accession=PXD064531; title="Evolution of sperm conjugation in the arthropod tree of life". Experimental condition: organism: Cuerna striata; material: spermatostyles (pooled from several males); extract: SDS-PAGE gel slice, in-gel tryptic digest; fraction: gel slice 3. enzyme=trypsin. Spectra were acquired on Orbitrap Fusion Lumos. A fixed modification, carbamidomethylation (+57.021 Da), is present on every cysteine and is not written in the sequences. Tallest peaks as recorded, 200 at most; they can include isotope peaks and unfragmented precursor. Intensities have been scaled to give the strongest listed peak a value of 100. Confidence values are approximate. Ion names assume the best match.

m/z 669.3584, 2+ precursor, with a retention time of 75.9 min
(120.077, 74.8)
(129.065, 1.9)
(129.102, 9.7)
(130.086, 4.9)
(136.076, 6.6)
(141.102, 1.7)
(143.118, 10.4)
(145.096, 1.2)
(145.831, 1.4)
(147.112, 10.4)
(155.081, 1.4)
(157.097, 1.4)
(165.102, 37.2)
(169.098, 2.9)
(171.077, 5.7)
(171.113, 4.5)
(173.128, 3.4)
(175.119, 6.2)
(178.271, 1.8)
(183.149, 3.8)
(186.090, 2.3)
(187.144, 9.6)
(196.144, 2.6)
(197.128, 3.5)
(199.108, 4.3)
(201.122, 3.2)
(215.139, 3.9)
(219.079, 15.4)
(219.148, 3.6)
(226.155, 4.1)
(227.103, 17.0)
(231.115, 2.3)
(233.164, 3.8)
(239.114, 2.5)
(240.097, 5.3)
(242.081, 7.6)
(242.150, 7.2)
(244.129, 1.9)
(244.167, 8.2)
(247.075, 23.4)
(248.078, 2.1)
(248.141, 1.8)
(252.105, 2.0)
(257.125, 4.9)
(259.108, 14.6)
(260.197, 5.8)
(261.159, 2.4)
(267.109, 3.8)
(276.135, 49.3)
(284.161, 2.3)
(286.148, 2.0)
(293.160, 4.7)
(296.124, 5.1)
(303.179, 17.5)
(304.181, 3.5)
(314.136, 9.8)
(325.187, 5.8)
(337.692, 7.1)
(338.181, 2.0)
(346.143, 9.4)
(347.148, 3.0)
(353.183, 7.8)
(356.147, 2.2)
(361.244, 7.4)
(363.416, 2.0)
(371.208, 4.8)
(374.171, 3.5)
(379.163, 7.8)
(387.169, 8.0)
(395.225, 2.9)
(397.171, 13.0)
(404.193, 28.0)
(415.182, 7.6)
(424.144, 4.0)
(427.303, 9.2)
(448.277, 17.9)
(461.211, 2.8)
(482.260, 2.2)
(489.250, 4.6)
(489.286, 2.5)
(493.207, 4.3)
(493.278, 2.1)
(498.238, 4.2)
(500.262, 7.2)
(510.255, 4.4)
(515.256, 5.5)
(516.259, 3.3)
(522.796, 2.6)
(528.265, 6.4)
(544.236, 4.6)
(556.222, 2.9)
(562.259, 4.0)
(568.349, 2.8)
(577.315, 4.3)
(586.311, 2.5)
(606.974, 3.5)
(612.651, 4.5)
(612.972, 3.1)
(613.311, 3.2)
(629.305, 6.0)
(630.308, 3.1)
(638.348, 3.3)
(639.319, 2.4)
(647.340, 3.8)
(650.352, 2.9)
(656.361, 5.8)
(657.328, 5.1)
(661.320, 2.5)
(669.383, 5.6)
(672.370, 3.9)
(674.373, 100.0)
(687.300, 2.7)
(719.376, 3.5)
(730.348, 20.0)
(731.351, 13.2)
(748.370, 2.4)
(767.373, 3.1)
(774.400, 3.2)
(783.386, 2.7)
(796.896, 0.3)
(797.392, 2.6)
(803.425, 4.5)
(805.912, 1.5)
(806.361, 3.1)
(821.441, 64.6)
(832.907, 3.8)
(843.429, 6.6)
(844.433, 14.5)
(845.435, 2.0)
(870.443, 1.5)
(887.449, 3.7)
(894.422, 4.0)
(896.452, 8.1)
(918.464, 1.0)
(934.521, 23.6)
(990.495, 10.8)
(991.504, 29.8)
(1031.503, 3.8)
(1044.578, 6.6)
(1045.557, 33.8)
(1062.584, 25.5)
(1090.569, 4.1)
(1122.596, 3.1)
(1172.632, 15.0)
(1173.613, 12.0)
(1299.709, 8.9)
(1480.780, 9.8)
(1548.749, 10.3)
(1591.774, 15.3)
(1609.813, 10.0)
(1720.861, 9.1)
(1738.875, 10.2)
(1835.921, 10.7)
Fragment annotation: 674.373 = y6 | 821.441 = y7 | 276.135 = b2 | 1045.557 = y9-NH3 | 404.193 = b3 | 1062.584 = y9 | 934.521 = y8 | 448.277 = y4 | 1172.632 = y10-H2O | 259.108 = b2-NH3 | 147.112 = y1 | 314.136 = int(PES) | 129.102 = y1-H2O | 387.169 = b3-NH3 | 415.182 = int(PEST) | 361.244 = y3 | 337.692 = y6 2+ | 1044.578 = y9-H2O | 528.265 = int(PESTI) | 260.197 = y2 | 656.361 = y6-H2O | 296.124 = int(PES-H2O) | 130.086 = y1-NH3 | 803.425 = y7-H2O | 577.315 = y5 | 374.171 = int(FPE) | 248.141 = a2
Peptide call: FQQIFPESTIK - 0.99
Chemical formula: C63H96N14O18 | Precursor error: -0.3 ppm | Bond coverage: 9 of 10 | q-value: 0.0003 | Stretches of unproven order: F1-Q2
Further peaks fit a co-eluting peptide: DMVFITNPDQR, 2+, precursor 668.32. Ions: 175.119 = y1 | 247.075 = b2 | 303.179 = y2 | 346.143 = b3 | 515.256 = y4 | 730.348 = y6 | 843.429 = y7 | 990.495 = y8